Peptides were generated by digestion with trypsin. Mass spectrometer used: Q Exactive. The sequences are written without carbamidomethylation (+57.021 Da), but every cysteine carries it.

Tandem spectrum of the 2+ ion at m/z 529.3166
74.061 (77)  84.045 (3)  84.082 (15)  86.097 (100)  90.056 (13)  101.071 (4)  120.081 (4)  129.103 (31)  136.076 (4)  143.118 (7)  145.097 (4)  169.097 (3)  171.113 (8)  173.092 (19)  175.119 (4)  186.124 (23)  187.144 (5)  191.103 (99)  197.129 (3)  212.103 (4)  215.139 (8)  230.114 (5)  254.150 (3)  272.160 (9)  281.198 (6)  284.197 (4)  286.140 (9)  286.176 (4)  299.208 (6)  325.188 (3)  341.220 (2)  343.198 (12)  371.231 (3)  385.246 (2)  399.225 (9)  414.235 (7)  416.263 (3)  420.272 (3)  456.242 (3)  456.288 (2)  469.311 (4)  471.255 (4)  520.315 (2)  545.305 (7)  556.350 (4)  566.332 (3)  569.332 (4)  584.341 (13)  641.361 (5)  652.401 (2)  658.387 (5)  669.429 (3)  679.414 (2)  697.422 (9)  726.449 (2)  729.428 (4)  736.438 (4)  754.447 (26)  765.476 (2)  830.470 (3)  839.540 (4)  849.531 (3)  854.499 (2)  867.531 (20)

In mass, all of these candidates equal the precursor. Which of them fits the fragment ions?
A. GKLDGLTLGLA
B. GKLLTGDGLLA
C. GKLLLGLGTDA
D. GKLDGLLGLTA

GKLDGLLGLTA, choice D. Counting the matched b and y ions gives 7 for A, 4 for B, 3 for C and 10 for D.

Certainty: 0.99
Explained peaks:
ion	m/z
immonium T	74.061
immonium K-NH3	84.082
immonium L/I	86.097
y_1	90.056
GL-CO internal	143.118
b_2-NH3	169.097
GL internal	171.113
y_2-H2O	173.092
b_2	186.124
LT-CO internal	187.144
y_2	191.103
LT-H2O internal	197.129
LT internal	215.139
GLT-H2O internal	254.150
GLT internal	272.160
b_3-H2O	281.198
GLL internal	284.197
LDG internal	286.140
y_3-H2O	286.176
b_3	299.208
GLLG internal	341.220
y_4-H2O	343.198
LGLT internal	385.246
LDGL internal	399.225
b_4	414.235
b_5	471.255
precursor-H2O++	520.315
a_6	556.350
b_6-H2O	566.332
b_6	584.341
a_7	669.429
b_7-H2O	679.414
b_7	697.422
a_8	726.449
b_8-H2O	736.438
b_8	754.447
a_9	839.540
y_9-H2O	854.499
b_9	867.531
Likely interfering peptide: GATLIGDGATALEQIR, charge 3, m/z 529.29; its peaks: y_1 175.119, b_3 230.114, y_3 416.263, y_4 545.305, y_5 658.387, y_6 729.428, y_7 830.470